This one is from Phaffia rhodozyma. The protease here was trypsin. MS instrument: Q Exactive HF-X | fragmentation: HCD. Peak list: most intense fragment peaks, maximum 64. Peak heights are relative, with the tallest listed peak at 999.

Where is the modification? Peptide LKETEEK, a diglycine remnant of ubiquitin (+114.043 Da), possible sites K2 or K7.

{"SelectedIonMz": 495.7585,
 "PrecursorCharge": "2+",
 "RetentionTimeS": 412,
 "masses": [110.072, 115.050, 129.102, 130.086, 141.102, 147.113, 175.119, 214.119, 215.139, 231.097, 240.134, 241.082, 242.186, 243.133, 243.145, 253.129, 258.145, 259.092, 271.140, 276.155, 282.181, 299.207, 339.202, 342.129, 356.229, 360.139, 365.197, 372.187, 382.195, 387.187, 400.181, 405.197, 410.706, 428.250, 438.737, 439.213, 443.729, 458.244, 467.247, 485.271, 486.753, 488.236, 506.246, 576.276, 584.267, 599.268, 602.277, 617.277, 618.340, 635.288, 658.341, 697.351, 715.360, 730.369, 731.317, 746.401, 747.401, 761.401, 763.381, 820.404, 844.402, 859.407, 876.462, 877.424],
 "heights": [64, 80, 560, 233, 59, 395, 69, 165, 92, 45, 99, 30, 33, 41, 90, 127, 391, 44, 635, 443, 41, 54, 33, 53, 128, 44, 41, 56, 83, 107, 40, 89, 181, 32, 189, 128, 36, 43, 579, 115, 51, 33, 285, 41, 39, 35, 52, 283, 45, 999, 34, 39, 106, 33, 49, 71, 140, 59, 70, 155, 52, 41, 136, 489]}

What is seen for y1 at 147.113, y2 at 276.155 and y5 at 635.288 fits K2 and does not fit K7. The modification is located at K2, i.e. LK(+114.04)ETEEK.

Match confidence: 99%
Peak annotations:
- y5, 635.288
- y1-H2O, 129.102
- y6, 877.424
- y2, 276.155
- y1, 147.113
- y2-H2O, 258.145
- y4, 506.246
- y5-H2O, 617.277
- y1-NH3, 130.086
- y6++, 439.213
- b2, 356.229
- b3, 485.271
- y3-H2O, 387.187
- b5, 715.360
- y3, 405.197
- internal-K(+114.04)E, 372.187
- internal-ETE-H2O, 342.129
- b6, 844.402
- internal-K(+114.04)ETE, 602.277
- precursor-H2O++, 486.753
- internal-ET, 231.097
- internal-EE, 259.092
- internal-ETE, 360.139
- y6-H2O, 859.407
- b5-H2O, 697.351
- b2-NH3, 339.202
- y4-H2O, 488.236
- internal-EE-H2O, 241.082